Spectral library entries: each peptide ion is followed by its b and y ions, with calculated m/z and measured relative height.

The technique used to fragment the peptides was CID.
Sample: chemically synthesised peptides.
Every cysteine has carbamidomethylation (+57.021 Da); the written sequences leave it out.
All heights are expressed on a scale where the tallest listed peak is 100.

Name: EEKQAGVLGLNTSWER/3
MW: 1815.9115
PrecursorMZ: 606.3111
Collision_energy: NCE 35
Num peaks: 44
175.119 2 y1
194.097 1 b3++
245.624 1 y3++
258.127 1 b4++
259.092 1 b2
289.140 1 y4++
304.162 16 y2
322.156 1 b6++
339.664 4 y5++
371.690 5 b7++
396.685 10 y6++
428.232 28 b8++
453.227 12 y7++
456.743 25 b9++
481.738 27 y8++
490.241 36 y3
513.285 69 b10++
515.246 5 b4
538.280 66 y9++
570.306 40 b11++
577.273 53 y4
586.283 7 b5
616.325 2 y11++
620.830 24 b12++
643.305 4 b6
651.844 2 y12++
664.346 25 b13++
678.321 55 y5
715.873 5 y13++
742.373 25 b7
757.386 23 b14++
779.920 13 y14++
792.363 100 y6
821.907 27 b15++
844.442 5 y15++
855.457 17 b8
905.448 17 y7
912.479 15 b9
962.469 47 y8
1025.563 5 b10
1075.553 8 y9
1139.605 1 b11
1174.621 1 y10
1327.685 1 b13

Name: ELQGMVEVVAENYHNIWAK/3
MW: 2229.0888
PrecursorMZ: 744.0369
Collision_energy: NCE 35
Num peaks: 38
243.134 1 b2
259.160 1 y4++
316.182 1 y5++
371.193 2 b3
384.711 1 y6++
404.229 2 y3
428.214 2 b4
466.243 2 y7++
517.313 1 y4
523.264 1 y8++
559.254 1 b5
587.786 5 y9++
623.304 13 y10++
631.356 2 y5
658.323 8 b6
672.838 14 y11++
722.373 18 y12++
768.415 3 y6
786.894 28 y13++
787.365 30 b7
800.377 1 b14++
836.428 93 y14++
857.399 1 b15++
886.434 13 b8
901.948 14 y15++
930.459 100 y16++
931.478 20 y7
985.502 6 b9
994.488 26 y17++
1042.499 4 b18++
1045.521 1 y8
1051.030 2 y18++
1056.539 1 b10
1174.564 1 y9
1185.582 1 b11
1245.601 1 y10
1344.670 1 y11
1671.849 1 y14

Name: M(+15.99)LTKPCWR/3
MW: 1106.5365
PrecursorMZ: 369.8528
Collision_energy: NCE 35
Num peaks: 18
175.119 10 y1
181.103 1 y2++
245.638 1 b4++
261.118 12 y3++
261.127 12 b2
294.165 1 b5++
309.644 5 y4++
361.198 14 y2
362.174 2 b3
373.692 1 y5++
374.180 1 b6++
424.216 100 y6++
467.220 2 b7++
480.758 28 y7++
490.269 4 b4
521.229 1 y3
618.282 8 y4
746.377 1 y5

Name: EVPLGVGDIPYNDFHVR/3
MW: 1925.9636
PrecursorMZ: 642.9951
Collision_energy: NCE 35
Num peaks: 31
206.127 1 y3++
229.118 2 b2
274.187 1 y2
326.171 1 b3
337.174 1 y5++
394.196 1 y6++
411.246 1 y3
439.255 1 b4
475.728 1 y7++
496.277 1 b5
524.254 10 y8++
558.315 1 y4
580.796 5 y9++
595.345 4 b6
652.366 1 b7
666.820 100 y11++
673.342 1 y5
716.354 9 y12++
744.865 24 y13++
767.393 1 b8
787.385 2 y6
801.407 5 y14++
827.399 1 b15++
876.933 1 b16++
880.477 1 b9
899.468 1 y16++
950.448 1 y7
1047.501 1 y8
1140.594 1 b11
1160.585 1 y9
1369.663 1 b13

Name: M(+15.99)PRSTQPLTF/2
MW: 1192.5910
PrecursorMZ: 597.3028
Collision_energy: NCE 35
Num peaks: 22
245.095 1 b2
267.134 12 y2
295.142 1 b5++
359.171 1 b6++
380.218 1 y3
401.197 1 b3
407.697 3 b7++
464.239 12 b8++
475.259 1 y8++
477.271 43 y4
488.229 1 b4
514.763 100 b9++
523.785 2 y9++
605.329 1 y5
706.377 1 y6
717.335 52 b6
793.409 1 y7
814.388 1 b7
927.472 22 b8
949.510 1 y8
1028.519 2 b9
1046.563 1 y9

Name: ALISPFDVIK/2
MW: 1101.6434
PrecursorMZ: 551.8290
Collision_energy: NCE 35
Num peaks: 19
185.128 18 b2
260.197 2 y2
298.213 21 b3
359.710 9 y6++
385.245 19 b4
403.226 1 y7++
459.768 45 y8++
474.292 1 y4
482.297 1 b5
516.310 2 y9++
621.361 1 y5
629.366 1 b6
718.413 50 y6
744.393 1 b7
805.445 100 y7
843.461 4 b8
918.529 78 y8
956.545 8 b9
1031.614 1 y9

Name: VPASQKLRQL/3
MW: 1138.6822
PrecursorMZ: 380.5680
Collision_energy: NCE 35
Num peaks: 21
132.102 2 y1
197.128 4 b2
260.160 2 y2
265.176 1 y4++
268.166 1 b3
306.179 1 b6++
355.198 1 b4
393.253 1 y6++
416.262 1 y3
436.769 3 y7++
440.772 1 b8++
472.288 30 y8++
483.256 1 b5
504.801 6 b9++
520.814 100 y9++
529.346 2 y4
611.351 2 b6
657.441 1 y5
785.499 1 y6
872.531 1 y7
943.568 1 y8

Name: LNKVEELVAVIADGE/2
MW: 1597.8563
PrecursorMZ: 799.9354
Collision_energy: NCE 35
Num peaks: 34
228.134 1 b2
320.109 6 y3
356.229 2 b3
391.146 12 y4
455.298 3 b4
463.271 1 b8++
498.790 2 b9++
504.230 52 y5
548.324 3 b10++
584.340 5 b5
603.298 13 y6
604.866 5 b11++
640.385 2 b12++
674.336 42 y7
686.372 1 y13++
697.898 12 b13++
713.383 8 b6
726.409 3 b14++
743.393 1 y14++
773.404 13 y8
826.467 15 b7
886.488 5 y9
925.535 73 b8
996.572 22 b9
1015.531 4 y10
1095.641 100 b10
1144.573 2 y11
1208.725 36 b11
1243.642 1 y12
1279.762 6 b12
1371.737 1 y13
1394.789 1 b13
1451.810 1 b14
1485.780 1 y14

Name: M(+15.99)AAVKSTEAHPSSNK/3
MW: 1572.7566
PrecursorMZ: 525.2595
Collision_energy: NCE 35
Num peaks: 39
147.113 1 y1
219.080 29 b2
259.144 1 b5++
261.156 5 y2
266.640 7 y5++
290.117 20 b3
302.660 2 b6++
335.169 13 y6++
348.188 8 y3
370.688 66 y7++
389.185 17 b4
417.705 7 b8++
435.209 15 y8++
435.220 15 y4
453.223 16 b9++
485.733 21 y9++
517.280 43 b5
521.753 1 b10++
529.249 9 y10++
532.273 100 y5
570.279 9 b11++
593.297 58 y11++
604.312 5 b6
613.795 5 b12++
642.831 40 y12++
657.311 6 b13++
669.331 29 y6
678.349 72 y13++
705.360 22 b7
713.868 21 y14++
714.333 56 b14++
740.369 9 y7
834.403 33 b8
869.411 2 y8
905.440 22 b9
970.459 2 y9
1042.499 7 b10
1057.491 5 y10
1139.551 1 b11